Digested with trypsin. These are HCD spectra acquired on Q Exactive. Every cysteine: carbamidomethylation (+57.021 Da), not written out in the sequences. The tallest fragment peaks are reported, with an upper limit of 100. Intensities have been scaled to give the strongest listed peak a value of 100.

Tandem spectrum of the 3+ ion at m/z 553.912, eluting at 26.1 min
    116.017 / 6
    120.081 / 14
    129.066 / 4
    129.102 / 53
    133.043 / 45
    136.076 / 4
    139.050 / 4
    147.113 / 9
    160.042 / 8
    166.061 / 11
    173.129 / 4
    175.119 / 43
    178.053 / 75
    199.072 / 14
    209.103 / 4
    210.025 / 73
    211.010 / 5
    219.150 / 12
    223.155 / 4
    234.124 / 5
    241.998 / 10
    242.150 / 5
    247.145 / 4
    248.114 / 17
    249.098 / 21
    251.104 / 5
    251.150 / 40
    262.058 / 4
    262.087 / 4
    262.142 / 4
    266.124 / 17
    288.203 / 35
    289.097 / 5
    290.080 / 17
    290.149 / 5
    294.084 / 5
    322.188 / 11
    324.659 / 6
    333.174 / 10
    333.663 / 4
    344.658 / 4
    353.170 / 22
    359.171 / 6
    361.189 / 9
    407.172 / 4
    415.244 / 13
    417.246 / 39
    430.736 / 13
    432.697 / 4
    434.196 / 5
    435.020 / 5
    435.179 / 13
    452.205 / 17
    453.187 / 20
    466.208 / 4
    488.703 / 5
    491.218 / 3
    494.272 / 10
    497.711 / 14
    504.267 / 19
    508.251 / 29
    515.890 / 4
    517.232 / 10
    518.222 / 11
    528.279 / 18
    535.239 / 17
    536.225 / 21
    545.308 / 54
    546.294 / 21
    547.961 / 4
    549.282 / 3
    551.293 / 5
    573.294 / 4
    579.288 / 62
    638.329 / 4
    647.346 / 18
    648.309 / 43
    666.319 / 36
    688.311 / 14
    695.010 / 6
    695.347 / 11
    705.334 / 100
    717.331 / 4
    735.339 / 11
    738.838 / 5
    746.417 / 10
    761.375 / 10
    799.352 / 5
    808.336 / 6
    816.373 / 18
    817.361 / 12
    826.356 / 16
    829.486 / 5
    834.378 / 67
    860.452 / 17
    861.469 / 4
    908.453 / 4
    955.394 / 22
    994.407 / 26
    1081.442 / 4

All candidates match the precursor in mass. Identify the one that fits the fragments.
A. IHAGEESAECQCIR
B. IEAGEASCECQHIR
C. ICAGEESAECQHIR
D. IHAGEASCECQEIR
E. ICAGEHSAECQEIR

D fits best. Counting the matched b and y ions gives 5 for A, 2 for B, 2 for C, 19 for D and 9 for E.

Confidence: near certain, 99%
Ions assigned: 129.066 int(AG); 133.043 immonium C(cam); 175.119 y1; 209.103 int(HA); 223.155 a2; 251.150 b2; 262.087 int(CE-CO); 266.124 int(HAG); 288.203 y2; 289.097 int(CQ); 290.080 int(CE); 290.149 b6 2+; 322.188 b3; 324.659 b7-H2O 2+; 333.663 b7 2+; 344.658 y5-NH3 2+; 353.170 y5 2+; 417.246 y3; 488.703 y7-H2O 2+; 497.711 y7 2+; 508.251 b5; 528.279 y4-NH3; 545.308 y4; 551.293 a6; 579.288 b6; 638.329 a7; 648.309 b7-H2O; 666.319 b7; 688.311 y5-NH3; 705.334 y5; 808.336 b8-H2O; 816.373 y6-H2O; 826.356 b8; 834.378 y6; 955.394 b9; 994.407 y7; 1081.442 y8